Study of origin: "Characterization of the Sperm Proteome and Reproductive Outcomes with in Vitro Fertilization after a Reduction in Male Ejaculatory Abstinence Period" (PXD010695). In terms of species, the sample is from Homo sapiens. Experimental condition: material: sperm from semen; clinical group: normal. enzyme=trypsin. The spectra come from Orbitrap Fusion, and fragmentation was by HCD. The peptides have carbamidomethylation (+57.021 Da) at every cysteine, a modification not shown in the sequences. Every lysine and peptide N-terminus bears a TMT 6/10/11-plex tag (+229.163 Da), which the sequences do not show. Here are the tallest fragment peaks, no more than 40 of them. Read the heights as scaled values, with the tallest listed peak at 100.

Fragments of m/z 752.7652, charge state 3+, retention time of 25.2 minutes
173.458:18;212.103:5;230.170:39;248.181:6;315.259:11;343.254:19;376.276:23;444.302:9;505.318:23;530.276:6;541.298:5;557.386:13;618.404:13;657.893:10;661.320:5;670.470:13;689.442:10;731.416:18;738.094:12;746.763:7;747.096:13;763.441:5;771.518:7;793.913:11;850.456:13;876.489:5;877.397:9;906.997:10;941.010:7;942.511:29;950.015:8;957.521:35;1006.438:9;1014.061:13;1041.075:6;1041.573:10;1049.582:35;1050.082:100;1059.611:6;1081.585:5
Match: LTLLTCQVRPNPEEK (high, 99%)
Modifications: only the fixed ones
Molecular formula: C93[13C]8H172N24[15N]2O29S
Error: +1.1 ppm
Intensity explained: 57%
Bond coverage: 10 of 14
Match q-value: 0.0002
Protein: Arf-GAP with SH3 domain, ANK repeat and PH domain-containing protein 3 (ASAP3, Q8TDY4)
Residues: 346-360
Taxon: Homo sapiens
Residues the ladder does not order: C6-Q7, V8-R9, P10-N11, P12-E13
What each peak is: internal PN at 212.103; tag ion at 230.170; a1 at 315.259; b1 at 343.254; y1 at 376.276; b2 at 444.302; y2 at 505.318; y7-NH3++ at 541.298; b3 at 557.386; b9++ at 657.893; b4 at 670.470; y4 at 731.416; p-H2O+++ at 746.763; p-NH3+++ at 747.096; b11++ at 763.441; b5 at 771.518; y11++ at 793.913; y12++ at 850.456; b13++ at 876.489; y13++ at 906.997; b14++ at 941.010; y6 at 942.511; y14++ at 957.521; b7 at 1059.611; y7-NH3 at 1081.585